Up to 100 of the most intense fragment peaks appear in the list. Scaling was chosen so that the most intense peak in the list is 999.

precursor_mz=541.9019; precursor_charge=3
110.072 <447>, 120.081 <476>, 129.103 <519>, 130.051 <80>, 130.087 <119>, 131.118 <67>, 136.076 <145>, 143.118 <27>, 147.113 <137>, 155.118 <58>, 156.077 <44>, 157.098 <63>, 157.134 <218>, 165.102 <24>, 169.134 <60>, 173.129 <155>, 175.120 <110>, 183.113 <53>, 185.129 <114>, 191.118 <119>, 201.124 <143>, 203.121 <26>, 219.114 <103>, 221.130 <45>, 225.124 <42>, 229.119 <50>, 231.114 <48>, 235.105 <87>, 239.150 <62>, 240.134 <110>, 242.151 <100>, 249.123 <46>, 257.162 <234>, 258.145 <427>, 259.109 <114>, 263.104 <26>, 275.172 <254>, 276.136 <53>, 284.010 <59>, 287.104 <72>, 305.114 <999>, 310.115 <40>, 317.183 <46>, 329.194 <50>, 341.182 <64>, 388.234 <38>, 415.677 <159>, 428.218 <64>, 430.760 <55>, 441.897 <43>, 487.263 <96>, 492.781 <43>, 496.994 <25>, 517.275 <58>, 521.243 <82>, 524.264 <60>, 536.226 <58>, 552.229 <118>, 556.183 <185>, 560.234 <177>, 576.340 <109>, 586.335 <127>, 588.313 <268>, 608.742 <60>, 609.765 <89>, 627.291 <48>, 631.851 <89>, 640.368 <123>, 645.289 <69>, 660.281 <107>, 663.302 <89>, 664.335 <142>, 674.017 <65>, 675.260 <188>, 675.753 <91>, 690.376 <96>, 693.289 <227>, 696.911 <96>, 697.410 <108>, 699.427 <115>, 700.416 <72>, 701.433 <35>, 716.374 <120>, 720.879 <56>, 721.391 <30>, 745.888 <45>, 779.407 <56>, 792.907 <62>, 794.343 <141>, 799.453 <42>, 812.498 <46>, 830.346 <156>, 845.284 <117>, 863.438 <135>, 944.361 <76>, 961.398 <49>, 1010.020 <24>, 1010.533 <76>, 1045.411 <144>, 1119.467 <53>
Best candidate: [+42.0106]-DFTVSAMHGDMDQK 99%
Chemical formula: C67H102N18O25S2; Error: +8.2 ppm; Explained intensity: 54%; Bonds covered: 9 of 13; Residues the ladder does not order: D1-F2, S5-A6, G9-D10, M11-D12
What each peak is:
110.072 → immonium H
120.081 → immonium F
129.103 → y1-H2O
130.051 → a1
130.087 → y1-NH3
147.113 → y1
173.129 → int. TV-CO
183.113 → int. TV-H2O
201.124 → int. TV
221.130 → int. FT-CO
231.114 → int. FT-H2O
249.123 → int. FT
257.162 → y2-H2O
258.145 → y2-NH3
275.172 → y2
287.104 → b2-H2O
305.114 → b2
310.115 → int. HGD
415.677 → y7²⁺
521.243 → y4
536.226 → prec-NH3³⁺
552.229 → b10²⁺
560.234 → y10²⁺
608.742 → b11-H2O²⁺
609.765 → y11²⁺
645.289 → b6-H2O
660.281 → y12²⁺
663.302 → b6
675.260 → b12²⁺
693.289 → y6
794.343 → b7
830.346 → y7
944.361 → y8-NH3
961.398 → y8
1119.467 → y10

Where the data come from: Sample species: Homo sapiens. Enzymatic digestion was performed using trypsin. Dissociation method: HCD.